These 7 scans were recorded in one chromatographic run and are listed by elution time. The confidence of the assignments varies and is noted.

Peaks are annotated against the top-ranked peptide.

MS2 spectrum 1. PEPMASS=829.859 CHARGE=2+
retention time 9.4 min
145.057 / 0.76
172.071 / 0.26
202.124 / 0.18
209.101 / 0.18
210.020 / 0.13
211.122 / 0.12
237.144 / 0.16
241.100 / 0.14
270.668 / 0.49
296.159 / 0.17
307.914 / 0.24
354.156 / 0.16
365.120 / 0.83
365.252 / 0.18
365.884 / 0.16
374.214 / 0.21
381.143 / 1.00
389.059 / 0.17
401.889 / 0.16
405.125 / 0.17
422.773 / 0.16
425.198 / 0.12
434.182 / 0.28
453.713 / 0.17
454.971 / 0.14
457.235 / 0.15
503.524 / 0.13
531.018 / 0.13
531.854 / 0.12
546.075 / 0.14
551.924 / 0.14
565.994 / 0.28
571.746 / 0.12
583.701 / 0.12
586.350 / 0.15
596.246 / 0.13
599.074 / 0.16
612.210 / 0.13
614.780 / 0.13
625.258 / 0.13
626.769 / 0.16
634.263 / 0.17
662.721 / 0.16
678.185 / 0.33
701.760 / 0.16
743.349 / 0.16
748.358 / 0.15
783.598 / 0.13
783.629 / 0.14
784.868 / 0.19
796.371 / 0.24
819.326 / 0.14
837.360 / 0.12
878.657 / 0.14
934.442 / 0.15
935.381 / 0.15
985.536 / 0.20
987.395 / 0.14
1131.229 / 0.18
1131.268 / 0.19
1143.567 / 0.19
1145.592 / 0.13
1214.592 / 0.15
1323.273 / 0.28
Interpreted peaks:
ion	m/z
y3	374.214
b3	381.143
b4-H2O	434.182
b5	612.210
b11-H2O²⁺	634.263
y6	748.358
y8	934.442
y11-CH4SO	1214.592
Assignment: ENHAC(+57.02)IEGNIM(+15.99)AQR
Estimated confidence: 90%
Matched intensity: 17%

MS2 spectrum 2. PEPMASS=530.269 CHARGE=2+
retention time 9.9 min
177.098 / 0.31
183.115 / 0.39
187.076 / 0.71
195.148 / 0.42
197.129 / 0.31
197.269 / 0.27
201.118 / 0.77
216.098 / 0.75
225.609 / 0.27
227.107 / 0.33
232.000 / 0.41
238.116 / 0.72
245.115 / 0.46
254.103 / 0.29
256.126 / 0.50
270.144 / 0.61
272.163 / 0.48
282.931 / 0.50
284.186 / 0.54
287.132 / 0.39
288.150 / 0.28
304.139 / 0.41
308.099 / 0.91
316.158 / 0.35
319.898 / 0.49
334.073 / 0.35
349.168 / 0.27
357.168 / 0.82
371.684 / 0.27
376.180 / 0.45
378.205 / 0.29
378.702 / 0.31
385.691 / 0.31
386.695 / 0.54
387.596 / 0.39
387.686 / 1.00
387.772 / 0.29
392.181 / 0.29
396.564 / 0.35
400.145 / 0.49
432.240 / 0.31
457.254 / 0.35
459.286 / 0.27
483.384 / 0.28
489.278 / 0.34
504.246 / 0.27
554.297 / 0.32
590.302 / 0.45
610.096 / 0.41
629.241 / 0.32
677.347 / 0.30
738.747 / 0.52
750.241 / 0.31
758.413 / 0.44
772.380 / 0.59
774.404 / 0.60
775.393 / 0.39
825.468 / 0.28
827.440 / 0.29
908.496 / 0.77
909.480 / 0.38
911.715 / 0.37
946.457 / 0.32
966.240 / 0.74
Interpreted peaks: none
Assignment: unassigned

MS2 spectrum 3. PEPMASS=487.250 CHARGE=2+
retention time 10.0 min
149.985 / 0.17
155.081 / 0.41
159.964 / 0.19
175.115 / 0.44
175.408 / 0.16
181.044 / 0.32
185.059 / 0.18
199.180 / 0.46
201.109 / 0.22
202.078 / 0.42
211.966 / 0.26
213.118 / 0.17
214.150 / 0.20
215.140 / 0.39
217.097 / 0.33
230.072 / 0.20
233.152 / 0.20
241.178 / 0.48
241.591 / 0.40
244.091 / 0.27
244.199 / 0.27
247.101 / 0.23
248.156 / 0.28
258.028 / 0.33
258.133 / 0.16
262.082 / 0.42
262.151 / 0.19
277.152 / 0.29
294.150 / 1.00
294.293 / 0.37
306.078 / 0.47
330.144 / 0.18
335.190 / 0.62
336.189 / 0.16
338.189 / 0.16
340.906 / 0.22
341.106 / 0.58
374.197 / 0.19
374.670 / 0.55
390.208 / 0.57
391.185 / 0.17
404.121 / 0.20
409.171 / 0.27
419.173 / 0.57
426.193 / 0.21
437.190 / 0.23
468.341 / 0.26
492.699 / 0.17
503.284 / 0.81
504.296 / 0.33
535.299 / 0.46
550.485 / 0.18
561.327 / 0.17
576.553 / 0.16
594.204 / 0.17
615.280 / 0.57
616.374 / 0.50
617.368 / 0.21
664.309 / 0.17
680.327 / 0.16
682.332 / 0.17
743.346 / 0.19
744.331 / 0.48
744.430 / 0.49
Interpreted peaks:
ion	m/z
y1	175.115
a2	202.078
b2	230.072
y2	262.151
a3	330.144
b3-NH3	341.106
y3	390.208
y4	503.284
y4+i	504.296
y5	616.374
y5+i	617.368
y6	744.430
Assignment: DNQILQSR
Estimated confidence: 99%
Matched intensity: 24%

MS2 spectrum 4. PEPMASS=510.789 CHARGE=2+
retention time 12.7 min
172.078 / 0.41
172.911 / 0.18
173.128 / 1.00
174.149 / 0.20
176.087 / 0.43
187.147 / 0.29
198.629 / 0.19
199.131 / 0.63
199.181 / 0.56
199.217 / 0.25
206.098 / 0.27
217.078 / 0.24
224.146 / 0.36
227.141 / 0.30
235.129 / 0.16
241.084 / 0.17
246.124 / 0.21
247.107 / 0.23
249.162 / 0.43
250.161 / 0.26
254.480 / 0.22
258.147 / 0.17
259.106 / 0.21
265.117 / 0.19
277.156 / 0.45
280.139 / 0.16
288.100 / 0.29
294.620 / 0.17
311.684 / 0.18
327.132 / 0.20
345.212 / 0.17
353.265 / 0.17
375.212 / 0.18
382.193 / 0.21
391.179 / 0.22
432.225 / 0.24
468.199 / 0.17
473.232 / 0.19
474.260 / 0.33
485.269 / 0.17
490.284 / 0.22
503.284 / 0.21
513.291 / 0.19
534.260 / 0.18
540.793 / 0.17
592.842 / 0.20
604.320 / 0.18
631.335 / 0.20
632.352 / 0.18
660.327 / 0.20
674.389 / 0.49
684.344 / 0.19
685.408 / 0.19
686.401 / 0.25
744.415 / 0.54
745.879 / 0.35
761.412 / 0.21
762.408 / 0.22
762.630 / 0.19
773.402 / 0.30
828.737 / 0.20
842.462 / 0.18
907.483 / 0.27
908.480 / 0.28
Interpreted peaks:
ion	m/z
a2	249.162
b2	277.156
y3	375.212
y4-H2O	485.269
y4	503.284
y5	631.335
y6	744.415
y7	907.483
y7+i	908.480
Assignment: IYLQQLDK
Estimated confidence: 90%
Matched intensity: 16%

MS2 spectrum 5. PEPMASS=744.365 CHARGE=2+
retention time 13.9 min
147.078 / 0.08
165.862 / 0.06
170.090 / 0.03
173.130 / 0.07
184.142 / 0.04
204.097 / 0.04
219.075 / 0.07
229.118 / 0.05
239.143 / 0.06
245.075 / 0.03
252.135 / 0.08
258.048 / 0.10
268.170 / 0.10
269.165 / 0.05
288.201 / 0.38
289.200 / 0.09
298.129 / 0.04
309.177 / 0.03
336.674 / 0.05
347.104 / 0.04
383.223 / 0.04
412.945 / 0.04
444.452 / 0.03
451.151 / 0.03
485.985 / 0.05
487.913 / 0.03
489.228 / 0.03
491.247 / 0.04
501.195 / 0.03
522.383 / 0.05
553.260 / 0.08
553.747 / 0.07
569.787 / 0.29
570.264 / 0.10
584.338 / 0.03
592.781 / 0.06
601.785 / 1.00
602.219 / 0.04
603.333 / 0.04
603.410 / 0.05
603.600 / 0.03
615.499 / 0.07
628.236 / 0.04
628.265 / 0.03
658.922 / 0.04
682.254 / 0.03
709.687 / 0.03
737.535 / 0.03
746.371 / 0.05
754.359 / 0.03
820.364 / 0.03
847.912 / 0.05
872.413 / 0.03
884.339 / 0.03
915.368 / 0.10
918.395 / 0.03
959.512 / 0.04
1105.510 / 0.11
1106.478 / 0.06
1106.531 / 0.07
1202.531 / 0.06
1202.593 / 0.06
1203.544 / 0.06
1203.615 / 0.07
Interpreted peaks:
ion	m/z
y2	288.201
y2+i	289.200
b4	383.223
y9²⁺	553.260
y10-CH4SO²⁺	569.787
y10-H2O²⁺	592.781
y10²⁺	601.785
y9	1105.510
y9+i	1106.531
Assignment: ATLPPTM(+15.99)EDLDIR
Estimated confidence: 90%
Matched intensity: 44%

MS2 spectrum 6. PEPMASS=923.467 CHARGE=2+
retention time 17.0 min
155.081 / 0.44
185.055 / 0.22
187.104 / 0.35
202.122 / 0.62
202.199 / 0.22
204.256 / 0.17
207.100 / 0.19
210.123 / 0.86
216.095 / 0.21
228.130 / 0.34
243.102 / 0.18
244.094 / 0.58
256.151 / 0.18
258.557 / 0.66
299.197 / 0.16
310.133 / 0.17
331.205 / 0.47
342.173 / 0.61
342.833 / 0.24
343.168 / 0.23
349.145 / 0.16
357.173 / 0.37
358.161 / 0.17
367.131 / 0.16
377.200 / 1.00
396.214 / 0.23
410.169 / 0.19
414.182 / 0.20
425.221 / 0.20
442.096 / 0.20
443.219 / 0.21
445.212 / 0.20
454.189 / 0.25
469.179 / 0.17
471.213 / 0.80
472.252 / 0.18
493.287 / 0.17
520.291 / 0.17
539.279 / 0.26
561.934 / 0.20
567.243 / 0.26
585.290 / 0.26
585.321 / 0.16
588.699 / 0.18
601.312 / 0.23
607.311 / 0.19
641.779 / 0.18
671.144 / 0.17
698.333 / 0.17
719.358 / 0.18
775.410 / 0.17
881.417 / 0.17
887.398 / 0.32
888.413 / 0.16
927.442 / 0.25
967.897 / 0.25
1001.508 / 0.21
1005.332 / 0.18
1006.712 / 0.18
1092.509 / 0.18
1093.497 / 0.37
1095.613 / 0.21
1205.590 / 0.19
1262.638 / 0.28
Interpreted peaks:
ion	m/z
b2-H2O	210.123
b2	228.130
b3	342.173
int. INE	357.173
y3	377.200
a4	443.219
b4-NH3	454.189
b4	471.213
y10	1092.509
y11	1205.590
y12	1262.638
Assignment: NINELGISESAEVLTEK
Estimated confidence: 90%
Matched intensity: 29%

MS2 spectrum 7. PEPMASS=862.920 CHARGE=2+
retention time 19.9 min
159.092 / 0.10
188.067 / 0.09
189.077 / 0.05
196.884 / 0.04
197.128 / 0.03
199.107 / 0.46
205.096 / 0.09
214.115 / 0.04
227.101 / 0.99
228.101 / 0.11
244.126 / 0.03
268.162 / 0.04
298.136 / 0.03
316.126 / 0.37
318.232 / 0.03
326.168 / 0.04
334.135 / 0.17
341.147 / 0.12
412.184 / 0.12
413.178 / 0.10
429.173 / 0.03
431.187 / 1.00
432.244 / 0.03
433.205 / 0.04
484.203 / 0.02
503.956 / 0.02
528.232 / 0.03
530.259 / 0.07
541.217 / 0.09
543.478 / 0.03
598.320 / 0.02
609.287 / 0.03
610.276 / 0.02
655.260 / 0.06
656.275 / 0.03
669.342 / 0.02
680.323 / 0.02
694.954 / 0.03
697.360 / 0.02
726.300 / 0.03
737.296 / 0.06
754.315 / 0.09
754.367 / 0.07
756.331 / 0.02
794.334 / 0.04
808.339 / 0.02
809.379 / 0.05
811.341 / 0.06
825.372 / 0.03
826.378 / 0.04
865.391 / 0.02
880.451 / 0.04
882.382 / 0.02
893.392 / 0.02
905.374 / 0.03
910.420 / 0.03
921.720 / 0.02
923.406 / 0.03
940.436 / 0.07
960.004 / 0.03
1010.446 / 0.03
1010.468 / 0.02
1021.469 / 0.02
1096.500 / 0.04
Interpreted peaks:
ion	m/z
immonium W	159.092
b2-H2O	197.128
int. PE-CO	199.107
y1	205.096
int. NV	214.115
int. PE	227.101
int. PE+i	228.101
b3-H2O	268.162
int. APE	298.136
y2-H2O	316.126
int. VPE	326.168
y2	334.135
int. PEN	341.147
int. APEN	412.184
y3-H2O	413.178
int. NAEN	429.173
y3	431.187
y4	530.259
int. PENAE	541.217
b6-NH3	609.287
int. PENAEN	655.260
int. PENAEN+i	656.275
a7	669.342
b7-NH3	680.323
b7	697.360
b8-NH3	809.379
b8	826.378
b9-NH3	923.406
b9	940.436
y9-H2O	1010.468
b10-H2O	1021.469
b11	1096.500
Assignment: LTAPENAENVGVVPEW
Estimated confidence: 99%
Matched intensity: 80%

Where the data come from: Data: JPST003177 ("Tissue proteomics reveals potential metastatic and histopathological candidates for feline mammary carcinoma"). The study profiles the tissue proteome of feline mammary carcinoma to find candidate markers of metastasis and of histological grade and type. Tumour tissues from cats with metastatic and non-metastatic carcinoma, of various grades and types, were analysed by shotgun LC-MS/MS, with control tissues for comparison. Most samples were injected several times. enzyme=trypsin.